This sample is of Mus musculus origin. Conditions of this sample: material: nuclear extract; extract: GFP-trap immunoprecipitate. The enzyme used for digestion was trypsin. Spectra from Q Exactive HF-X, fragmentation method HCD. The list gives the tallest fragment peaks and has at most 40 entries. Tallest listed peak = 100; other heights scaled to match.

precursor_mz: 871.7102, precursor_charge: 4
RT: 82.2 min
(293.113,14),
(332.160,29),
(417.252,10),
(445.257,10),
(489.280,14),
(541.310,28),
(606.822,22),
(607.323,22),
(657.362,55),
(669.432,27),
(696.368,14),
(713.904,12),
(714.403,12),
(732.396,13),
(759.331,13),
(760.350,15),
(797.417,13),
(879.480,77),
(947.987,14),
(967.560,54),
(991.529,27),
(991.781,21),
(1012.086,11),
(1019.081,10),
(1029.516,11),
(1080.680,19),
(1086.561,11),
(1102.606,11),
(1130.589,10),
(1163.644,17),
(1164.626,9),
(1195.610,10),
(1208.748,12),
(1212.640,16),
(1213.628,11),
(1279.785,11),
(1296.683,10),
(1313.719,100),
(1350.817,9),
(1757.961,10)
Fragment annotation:
489.280	y4
732.396	y6
1313.719	y12
657.362	y12(2+)
713.904	y13(2+)
1757.961	y16
879.480	y16(2+)
1130.589	y20(2+)
991.529	y27(3+)
696.368	b7
797.417	b8
947.987	b18(2+)
1029.516	b19(2+)
1296.683	y12-NH3
607.323	b6-H2O
332.160	int PAY
714.403	y13(2+)+i
Assignment: HSLSSLATAVKEMEEIPAYLPNGTVLKDSVQR
How sure: 90%
Next best: none in contention
Modifications: none | Formula: C152H251N41O50S | Theoretical neutral mass: 3482.8079 Da | Matched intensity: 54% | Bond coverage: 10 of 31 | From protein: Lysine-specific demethylase 5B (Kdm5b, Q80Y84) | Position in protein: 985-1016 | Taxon: Mus musculus | Order taken from the database: H1-S5, L6-A7, A9-E12, M13-I16, P17-A18, P21-L26, K27-D28, S29-R32